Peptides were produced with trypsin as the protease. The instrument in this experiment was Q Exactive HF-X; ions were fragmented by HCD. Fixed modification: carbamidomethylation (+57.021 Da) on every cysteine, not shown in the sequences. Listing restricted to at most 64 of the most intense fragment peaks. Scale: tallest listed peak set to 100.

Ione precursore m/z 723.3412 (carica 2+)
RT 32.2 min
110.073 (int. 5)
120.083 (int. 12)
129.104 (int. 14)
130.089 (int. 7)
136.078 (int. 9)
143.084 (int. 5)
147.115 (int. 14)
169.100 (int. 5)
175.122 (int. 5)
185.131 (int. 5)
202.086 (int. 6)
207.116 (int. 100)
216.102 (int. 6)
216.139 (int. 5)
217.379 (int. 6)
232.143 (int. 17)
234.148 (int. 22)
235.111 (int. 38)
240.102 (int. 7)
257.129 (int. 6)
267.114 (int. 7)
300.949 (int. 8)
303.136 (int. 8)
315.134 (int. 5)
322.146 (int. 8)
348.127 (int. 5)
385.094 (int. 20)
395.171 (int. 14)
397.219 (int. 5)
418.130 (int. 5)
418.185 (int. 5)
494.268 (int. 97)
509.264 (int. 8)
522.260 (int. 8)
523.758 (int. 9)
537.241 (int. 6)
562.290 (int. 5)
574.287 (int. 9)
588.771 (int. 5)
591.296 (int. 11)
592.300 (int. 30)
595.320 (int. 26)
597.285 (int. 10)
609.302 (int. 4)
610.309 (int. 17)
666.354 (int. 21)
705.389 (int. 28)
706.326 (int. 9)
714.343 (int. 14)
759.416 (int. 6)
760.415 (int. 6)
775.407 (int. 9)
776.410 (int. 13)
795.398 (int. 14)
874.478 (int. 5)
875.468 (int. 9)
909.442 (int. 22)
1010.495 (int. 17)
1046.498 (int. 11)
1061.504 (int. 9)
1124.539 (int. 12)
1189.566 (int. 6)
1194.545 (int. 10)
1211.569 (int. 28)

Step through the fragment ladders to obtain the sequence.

The precursor is at m/z 723.3412, its charge is 2+, and its neutral mass is 1444.668 Da.

The y series goes from the C-terminus, and its starting value is water plus a proton (19.018):
y1 147.115: +128.097 = K
y2 234.148: +87.033 = S
y4 494.268: +260.120 = perhaps L/I + M(+15.99), or P + Y (order unknown)
y5 595.320: +101.052 = T
y6 666.354: +71.034 = A
y7 795.398: +129.044 = E
y8 909.442: +114.044 = N
y9 1010.495: +101.053 = T
y10 1124.539: +114.044 = N
y11 1211.569: +87.030 = S
Last y ion to MH+: 234.11 = perhaps A + Y, or F + S, or H + P (order unknown)

b ladder from the N-terminus, baseline proton = 1.007:
b2 235.111: +234.104 = perhaps A + Y, or F + S, or H + P (order unknown)
b3 322.146: +87.035 = S
b5 537.241: +215.095 = perhaps N + T, or Q + S (order unknown)

Putting the steps together: {234.104}SNTNEAT{260.120}SK. This is not a full sequence.

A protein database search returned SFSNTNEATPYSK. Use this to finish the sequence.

234.104: SF, 234.100 by calculation
260.120: PY, 260.116 by calculation
Calculated mass 1444.647 Da; observed 1444.668 Da.

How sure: 99%
Peaks accounted for: 120.08 -> imm. F, 129.10 -> y1-H2O, 130.09 -> y1-NH3, 136.08 -> imm. Y, 147.12 -> y1, 202.09 -> internal-SN, 207.12 -> a2, 216.10 -> internal-NT, 216.14 -> y2-H2O, 234.15 -> y2, 235.11 -> b2, 303.14 -> internal-SNT, 315.13 -> internal-NEA, 322.15 -> b3, 494.27 -> y4, 537.24 -> b5, 595.32 -> y5, 597.29 -> y11-H2O++, 666.35 -> y6, 714.34 -> parent-H2O++, 795.40 -> y7, 909.44 -> y8, 1010.50 -> y9, 1124.54 -> y10, 1194.55 -> y11-NH3, 1211.57 -> y11